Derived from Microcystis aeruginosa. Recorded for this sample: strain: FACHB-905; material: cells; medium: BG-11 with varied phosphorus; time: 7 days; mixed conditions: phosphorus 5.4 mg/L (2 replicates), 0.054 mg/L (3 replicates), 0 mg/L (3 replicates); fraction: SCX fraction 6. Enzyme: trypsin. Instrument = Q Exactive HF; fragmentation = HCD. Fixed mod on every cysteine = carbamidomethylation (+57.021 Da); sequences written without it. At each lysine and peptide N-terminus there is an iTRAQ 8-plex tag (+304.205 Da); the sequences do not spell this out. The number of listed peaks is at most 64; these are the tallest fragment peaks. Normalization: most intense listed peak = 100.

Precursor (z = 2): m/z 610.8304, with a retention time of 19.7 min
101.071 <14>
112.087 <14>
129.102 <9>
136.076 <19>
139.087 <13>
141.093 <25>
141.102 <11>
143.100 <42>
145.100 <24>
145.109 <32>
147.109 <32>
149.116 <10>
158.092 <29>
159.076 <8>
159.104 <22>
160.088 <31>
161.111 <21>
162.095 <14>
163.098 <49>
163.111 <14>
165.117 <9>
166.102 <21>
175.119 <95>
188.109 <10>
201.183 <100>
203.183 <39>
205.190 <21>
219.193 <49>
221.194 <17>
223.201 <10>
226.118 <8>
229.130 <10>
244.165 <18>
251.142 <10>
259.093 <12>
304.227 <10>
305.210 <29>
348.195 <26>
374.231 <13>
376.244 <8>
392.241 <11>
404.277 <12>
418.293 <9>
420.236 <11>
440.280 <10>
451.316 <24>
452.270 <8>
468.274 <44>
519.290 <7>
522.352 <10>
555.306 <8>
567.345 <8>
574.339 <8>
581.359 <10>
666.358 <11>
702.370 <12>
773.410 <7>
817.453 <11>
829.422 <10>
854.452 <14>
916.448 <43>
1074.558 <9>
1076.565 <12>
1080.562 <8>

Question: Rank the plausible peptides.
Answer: SYFATTAR
Estimated confidence: high

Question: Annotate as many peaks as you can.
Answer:
| m/z | ion |
|---|---|
| 175.119 | y1 |
| 519.290 | y5 |
| 666.358 | y6 |
| 829.422 | y7 |
| 392.241 | b1 |
| 555.306 | b2 |
| 702.370 | b3 |
| 773.410 | b4 |
| 158.092 | y1-NH3 |
| 229.130 | y2-NH3 |
| 251.142 | y5-H2O 2+ |
| 112.087 | imm(R-NH3) |
| 136.076 | imm(Y) |
| 305.210 | intact tag |

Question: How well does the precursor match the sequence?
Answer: Taking 610.8325 as the calculated m/z, the error equals -3.4 ppm.

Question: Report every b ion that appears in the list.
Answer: b1, b2, b3 and b4.